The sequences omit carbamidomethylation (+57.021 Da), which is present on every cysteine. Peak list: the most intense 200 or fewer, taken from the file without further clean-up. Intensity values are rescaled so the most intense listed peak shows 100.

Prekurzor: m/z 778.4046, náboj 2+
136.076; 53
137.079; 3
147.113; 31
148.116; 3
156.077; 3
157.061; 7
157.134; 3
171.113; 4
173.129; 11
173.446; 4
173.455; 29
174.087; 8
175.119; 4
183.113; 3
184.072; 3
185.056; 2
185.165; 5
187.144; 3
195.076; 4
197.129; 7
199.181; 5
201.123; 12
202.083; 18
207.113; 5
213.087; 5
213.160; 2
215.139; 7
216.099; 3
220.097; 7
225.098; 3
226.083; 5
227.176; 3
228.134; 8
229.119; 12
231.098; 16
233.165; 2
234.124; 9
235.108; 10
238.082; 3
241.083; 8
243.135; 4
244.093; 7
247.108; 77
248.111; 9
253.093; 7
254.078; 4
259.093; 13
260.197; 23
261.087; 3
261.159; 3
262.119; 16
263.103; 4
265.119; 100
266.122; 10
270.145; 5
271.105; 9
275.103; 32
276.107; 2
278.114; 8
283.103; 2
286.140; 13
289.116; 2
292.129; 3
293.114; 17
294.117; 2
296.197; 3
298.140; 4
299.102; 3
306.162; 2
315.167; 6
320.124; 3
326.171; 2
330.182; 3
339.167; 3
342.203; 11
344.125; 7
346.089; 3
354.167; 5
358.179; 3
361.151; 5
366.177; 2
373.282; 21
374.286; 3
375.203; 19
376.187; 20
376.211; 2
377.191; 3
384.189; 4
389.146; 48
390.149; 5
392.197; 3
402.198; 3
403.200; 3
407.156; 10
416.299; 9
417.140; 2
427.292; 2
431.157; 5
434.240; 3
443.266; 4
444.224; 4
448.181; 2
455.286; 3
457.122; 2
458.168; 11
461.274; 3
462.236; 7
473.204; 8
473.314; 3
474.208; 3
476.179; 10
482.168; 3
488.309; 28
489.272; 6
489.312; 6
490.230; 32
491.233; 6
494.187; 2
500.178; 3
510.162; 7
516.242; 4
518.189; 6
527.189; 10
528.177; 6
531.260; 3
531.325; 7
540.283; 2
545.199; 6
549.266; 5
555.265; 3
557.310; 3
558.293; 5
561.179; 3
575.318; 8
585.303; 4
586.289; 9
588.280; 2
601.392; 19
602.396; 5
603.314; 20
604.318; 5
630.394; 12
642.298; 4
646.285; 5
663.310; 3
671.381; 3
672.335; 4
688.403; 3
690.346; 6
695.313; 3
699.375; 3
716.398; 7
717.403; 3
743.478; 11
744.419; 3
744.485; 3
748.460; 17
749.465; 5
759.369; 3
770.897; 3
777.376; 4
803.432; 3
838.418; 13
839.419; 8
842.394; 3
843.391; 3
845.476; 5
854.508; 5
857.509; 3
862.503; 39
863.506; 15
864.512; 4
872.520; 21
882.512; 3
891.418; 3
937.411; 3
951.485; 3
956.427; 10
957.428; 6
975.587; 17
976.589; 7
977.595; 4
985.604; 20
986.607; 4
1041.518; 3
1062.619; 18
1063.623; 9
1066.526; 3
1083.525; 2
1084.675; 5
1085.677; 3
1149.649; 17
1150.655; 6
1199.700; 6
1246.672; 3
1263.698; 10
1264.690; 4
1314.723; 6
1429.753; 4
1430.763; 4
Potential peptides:
#1 EYNSSINFLDLIK, 0.99
PTMs: none; Precursor mass error: +1.1 ppm; Intensity explained: 53%; Backbone bonds with an ion: 11 of 12; Protein: 1-deoxy-D-xylulose 5-phosphate reductoisomerase (dxr, Q8R622); Protein positions: 278-290; Residues whose order the peaks leave open: E1-Y2
Marked peaks:
265.119  a2
136.076  immonium Y
389.146  b3-H2O
862.503  y7
275.103  b2-H2O
490.230  NFLD internal
147.113  y1
488.309  y4
260.197  y2
373.282  y3
376.187  FLD internal
601.392  y5
375.203  INF internal
202.083  NS internal
1062.619  y9
975.587  y8
293.114  b2
748.460  y6
1149.649  y10
262.119  NF internal
863.506  y7 isotope
201.123  SI internal
229.119  LD internal
342.203  LDL internal
173.129  SI-CO internal
1263.698  y11
266.122  a2 isotope
407.156  b3
476.179  b4-H2O
1063.623  y9 isotope
234.124  NF-CO internal
271.105  NSS-H2O internal
228.134  IN internal
174.087  NS-CO internal
278.114  YN internal
462.236  SINF internal
976.589  y8 isotope
1150.655  y10 isotope
315.167  SIN internal
489.312  y4 isotope
489.272  FLDL internal
491.233  NFLD internal isotope
390.149  b3-H2O isotope
845.476  y7-NH3
602.396  y5 isotope
749.465  y6 isotope
199.181  LI-CO internal
977.595  y8 2nd isotope
864.512  y7 2nd isotope
1246.672  y11-NH3
184.072  NS-H2O internal
183.113  SI-H2O internal
137.079  immonium Y isotope
261.159  FL internal
148.116  y1 isotope
377.191  FLD internal isotope
374.286  y3 isotope
455.286  LDLI internal
402.198  NSSI internal
937.411  b8-H2O
227.176  LI internal
276.107  b2-H2O isotope
289.116  NSS internal
294.117  b2 isotope
233.165  FL-CO internal
494.187  b4
Probably co-isolated: EELGDFSQDDDVIEIVDRLK (3+, m/z 779.05): b2 259.093, y3 416.299, y4 531.325, y5 630.394, y6 743.478, y7 872.520, y8 985.604, y9 1084.675, y10 1199.700, y11 1314.723, y12 1429.753

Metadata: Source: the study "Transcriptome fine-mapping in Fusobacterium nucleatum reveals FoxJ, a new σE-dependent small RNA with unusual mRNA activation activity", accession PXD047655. Sample origin: Fusobacterium nucleatum subsp. nucleatum ATCC 23726. The protease used was trypsin. Fragmentation was carried out by HCD, with Orbitrap Fusion as the instrument.